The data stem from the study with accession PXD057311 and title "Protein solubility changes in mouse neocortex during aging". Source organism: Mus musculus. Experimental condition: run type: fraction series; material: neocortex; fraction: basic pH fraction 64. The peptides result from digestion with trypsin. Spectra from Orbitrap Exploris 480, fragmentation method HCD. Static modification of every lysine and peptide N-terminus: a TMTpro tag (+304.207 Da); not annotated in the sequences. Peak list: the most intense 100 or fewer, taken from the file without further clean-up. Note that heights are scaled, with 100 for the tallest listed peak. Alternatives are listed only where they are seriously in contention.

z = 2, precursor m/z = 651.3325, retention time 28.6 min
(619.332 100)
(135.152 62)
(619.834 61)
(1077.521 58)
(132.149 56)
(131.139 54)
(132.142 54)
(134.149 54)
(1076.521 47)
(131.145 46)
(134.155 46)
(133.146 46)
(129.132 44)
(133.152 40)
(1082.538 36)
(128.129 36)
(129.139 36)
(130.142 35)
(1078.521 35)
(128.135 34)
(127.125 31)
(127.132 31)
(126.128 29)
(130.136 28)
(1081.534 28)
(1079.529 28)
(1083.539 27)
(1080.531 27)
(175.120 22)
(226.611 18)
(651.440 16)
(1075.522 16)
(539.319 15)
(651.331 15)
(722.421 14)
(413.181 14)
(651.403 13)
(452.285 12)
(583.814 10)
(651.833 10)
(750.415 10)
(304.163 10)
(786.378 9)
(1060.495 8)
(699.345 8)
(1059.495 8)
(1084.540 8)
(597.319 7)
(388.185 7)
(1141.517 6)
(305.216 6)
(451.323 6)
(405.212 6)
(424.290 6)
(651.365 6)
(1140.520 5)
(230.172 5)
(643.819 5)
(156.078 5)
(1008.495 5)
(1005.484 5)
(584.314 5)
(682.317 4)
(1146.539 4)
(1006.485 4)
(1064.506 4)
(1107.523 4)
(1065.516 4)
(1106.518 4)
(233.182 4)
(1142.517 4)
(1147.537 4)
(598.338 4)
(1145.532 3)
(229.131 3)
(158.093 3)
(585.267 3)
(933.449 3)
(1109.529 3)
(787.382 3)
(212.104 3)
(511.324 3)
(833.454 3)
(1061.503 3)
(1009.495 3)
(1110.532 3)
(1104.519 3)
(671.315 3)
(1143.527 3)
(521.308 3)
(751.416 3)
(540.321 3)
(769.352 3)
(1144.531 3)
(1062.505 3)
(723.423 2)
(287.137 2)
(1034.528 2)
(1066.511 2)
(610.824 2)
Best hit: FSPNM[+15.9949]TER (confidence 99%)
Modifications: oxidation on M5
Formula: C49[13C]7H89N13[15N]2O18S
Precursor error: +7.5 ppm
Backbone bonds with an ion: 6 of 7
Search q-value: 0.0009
Residues the ladder does not order: P3-N4
Fragment matches: 126.13 [reporter], 127.13 [reporter], 127.13 [reporter], 128.13 [reporter], 128.14 [reporter], 129.13 [reporter], 129.14 [reporter], 130.14 [reporter], 130.14 [reporter], 131.14 [reporter], 131.15 [reporter], 132.14 [reporter], 132.15 [reporter], 133.15 [reporter], 133.15 [reporter], 134.15 [reporter], 134.16 [reporter], 135.15 [reporter], 158.09 [y1-NH3], 175.12 [y1], 287.14 [y2-NH3], 304.16 [y2], 305.22 [whole tag], 388.19 [y3-NH3], 405.21 [y3], 424.29 [a1], 452.29 [b1], 511.32 [a2], 521.31 [b2-H2O], 539.32 [b2], 540.32 [b2 isotope], 619.33 [p-CH4SO^2], 619.83 [p-CH4SO^2 isotope], 651.33 [p^2], 699.35 [y6-CH4SO], 722.42 [a4], 723.42 [a4 isotope], 750.42 [b4], 751.42 [b4 isotope], 786.38 [y7-CH4SO], 787.38 [y7-CH4SO isotope], 833.45 [b5-CH4SO], 1109.53 [b7-H2O], 1110.53 [b7-H2O isotope]